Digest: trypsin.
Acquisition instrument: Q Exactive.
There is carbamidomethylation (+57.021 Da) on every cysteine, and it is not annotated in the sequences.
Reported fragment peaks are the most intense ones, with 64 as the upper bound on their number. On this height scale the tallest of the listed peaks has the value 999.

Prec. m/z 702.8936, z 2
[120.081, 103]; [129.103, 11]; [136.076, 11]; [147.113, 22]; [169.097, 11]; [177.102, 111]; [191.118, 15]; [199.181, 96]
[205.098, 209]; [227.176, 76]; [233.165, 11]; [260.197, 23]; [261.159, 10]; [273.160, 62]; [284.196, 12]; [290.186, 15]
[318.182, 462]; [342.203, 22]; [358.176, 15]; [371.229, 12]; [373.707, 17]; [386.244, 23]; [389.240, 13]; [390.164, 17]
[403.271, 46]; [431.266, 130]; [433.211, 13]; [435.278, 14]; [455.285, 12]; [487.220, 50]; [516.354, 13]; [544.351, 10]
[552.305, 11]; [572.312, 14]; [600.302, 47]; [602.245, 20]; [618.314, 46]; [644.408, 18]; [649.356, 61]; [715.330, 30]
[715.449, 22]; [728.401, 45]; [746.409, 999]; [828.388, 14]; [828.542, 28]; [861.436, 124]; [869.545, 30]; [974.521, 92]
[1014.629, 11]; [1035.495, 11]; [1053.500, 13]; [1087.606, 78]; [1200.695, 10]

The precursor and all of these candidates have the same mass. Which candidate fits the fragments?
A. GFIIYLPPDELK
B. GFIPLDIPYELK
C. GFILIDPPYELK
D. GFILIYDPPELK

Answer: C
Totals of matched b and y ions: 9 for A, 9 for B, 15 for C and 11 for D.

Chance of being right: 0.99
What each peak is:
immonium F	120.081
y1-H2O	129.103
immonium Y	136.076
y1	147.113
a2	177.102
internal IL-CO	199.181
b2	205.098
internal IL	227.176
internal FI-CO	233.165
y2	260.197
internal FI	261.159
a3	290.186
b3	318.182
internal LID	342.203
internal PPY	358.176
y3-H2O	371.229
y6^2+	373.707
y3	389.240
internal PYE	390.164
a4	403.271
b4	431.266
internal ILID	455.285
internal PPYE	487.220
a5	516.354
b5	544.351
y4	552.305
internal PPYEL	600.302
y5	649.356
y6-H2O	728.401
y6	746.409
y7	861.436
y8	974.521
y9	1087.606
y10	1200.695